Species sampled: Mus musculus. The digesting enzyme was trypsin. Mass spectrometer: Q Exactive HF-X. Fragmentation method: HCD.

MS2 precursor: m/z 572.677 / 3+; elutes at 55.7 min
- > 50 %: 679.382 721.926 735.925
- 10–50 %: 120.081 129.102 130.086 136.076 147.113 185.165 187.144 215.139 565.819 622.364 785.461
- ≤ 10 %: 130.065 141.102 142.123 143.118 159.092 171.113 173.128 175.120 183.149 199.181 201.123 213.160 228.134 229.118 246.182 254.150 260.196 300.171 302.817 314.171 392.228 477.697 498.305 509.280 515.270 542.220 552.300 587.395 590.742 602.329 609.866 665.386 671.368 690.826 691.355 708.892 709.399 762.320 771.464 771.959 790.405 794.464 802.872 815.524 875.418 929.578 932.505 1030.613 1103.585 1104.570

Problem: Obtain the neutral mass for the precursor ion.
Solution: Result 1715.009 Da; calc: (m/z − 1.00728) × 3.

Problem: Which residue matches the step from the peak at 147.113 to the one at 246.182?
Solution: Difference 99.069, in line with valine (V) (residue mass 99.068).

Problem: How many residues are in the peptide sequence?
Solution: A total of 14 residues.

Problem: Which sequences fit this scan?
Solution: VLREERAYILNLVK
Estimated confidence: confident
Alternatives: none

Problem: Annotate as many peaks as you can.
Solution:
- 129.102: y1-H2O
- 130.086: y1-NH3
- 136.076: imm(Y)
- 147.113: y1
- 185.165: a2
- 213.160: b2
- 228.134: int(LN)
- 246.182: y2
- 392.228: b6++
- 498.305: b4
- 509.280: b8++
- 565.819: b9++
- 609.866: y10++
- 622.364: b10++
- 665.386: y11-H2O++
- 679.382: b11++
- 735.925: b12++
- 785.461: b13++

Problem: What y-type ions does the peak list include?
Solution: y1, y2 and y10.

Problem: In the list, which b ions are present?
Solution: b2, b4, b6, b8, b9, b10, b11, b12 and b13.

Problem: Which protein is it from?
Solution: T-complex protein 1 subunit delta (Cct4, P80315), residues 275 to 288.